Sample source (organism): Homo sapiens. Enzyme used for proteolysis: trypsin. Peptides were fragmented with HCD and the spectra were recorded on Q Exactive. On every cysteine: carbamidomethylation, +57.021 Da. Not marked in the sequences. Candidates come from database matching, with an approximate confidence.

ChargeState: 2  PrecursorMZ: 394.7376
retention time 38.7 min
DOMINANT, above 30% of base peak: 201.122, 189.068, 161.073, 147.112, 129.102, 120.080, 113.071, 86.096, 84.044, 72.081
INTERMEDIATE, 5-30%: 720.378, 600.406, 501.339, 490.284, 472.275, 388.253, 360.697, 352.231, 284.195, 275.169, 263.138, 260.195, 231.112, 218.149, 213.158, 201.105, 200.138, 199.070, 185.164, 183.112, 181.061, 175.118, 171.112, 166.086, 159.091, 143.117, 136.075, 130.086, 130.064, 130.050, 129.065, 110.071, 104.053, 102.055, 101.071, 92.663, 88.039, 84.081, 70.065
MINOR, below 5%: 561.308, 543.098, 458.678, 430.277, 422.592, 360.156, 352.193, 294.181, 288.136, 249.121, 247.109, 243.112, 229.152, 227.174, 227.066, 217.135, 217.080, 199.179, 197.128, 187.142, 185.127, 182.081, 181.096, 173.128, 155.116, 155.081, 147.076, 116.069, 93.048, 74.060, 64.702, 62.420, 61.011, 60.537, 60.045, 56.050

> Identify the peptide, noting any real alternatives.
1. GMVLLGAK (prob. 0.99)

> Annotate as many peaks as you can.
imm. V = 72.081, imm. K-NH3 = 84.081, imm. L/I = 86.096, imm. M = 104.053, y1-H2O = 129.102, y1-NH3 = 130.086, y1 = 147.112, a2 = 161.073, b2 = 189.068, y2-H2O = 200.138, y2-NH3 = 201.122, y2 = 218.149, y3 = 275.169, internal-LLG = 284.195, b3 = 288.136, y4 = 388.253, y5 = 501.339, y6 = 600.406

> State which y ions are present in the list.
y1, y2, y3, y4, y5 and y6.

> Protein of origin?
Serpin B3 (SERPINB3, P29508), residues 39 to 46; it is shared, with other genes numbering 1.

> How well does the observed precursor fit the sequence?
Theoretical m/z 394.7386; mass error -2.5 ppm.

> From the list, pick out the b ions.
b2 and b3.